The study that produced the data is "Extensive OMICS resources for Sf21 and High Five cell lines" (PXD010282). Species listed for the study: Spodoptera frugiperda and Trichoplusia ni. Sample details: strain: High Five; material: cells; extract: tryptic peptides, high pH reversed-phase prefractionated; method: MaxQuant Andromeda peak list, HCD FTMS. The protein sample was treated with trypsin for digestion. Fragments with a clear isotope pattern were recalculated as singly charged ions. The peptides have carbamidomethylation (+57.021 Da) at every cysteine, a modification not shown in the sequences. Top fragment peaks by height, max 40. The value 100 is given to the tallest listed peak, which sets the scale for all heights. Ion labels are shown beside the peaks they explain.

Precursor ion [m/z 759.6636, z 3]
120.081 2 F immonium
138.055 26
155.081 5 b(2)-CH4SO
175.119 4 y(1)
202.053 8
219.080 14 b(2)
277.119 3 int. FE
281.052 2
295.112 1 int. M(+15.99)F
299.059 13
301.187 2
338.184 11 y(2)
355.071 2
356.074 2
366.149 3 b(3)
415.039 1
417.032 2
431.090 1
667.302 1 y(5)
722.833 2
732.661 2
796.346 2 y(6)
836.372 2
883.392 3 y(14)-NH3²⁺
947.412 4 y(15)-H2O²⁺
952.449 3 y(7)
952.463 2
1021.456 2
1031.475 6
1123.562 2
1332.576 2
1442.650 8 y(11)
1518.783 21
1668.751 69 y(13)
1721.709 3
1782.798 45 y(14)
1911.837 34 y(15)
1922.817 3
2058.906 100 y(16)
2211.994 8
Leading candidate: AM(+15.99)FENPEFEVDREAEEYR - 0.99
Mods: oxidation on M2
Monoisotopic mass: 2275.9692 Da
Precursor error: -0.1 ppm
Matched intensity: 74%
Bond coverage: 10 of 17
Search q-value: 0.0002
From protein: Nucleolar protein 10 (LOC113501403, A0A7E5WCF9)
Neutral mass: 2275.969 Da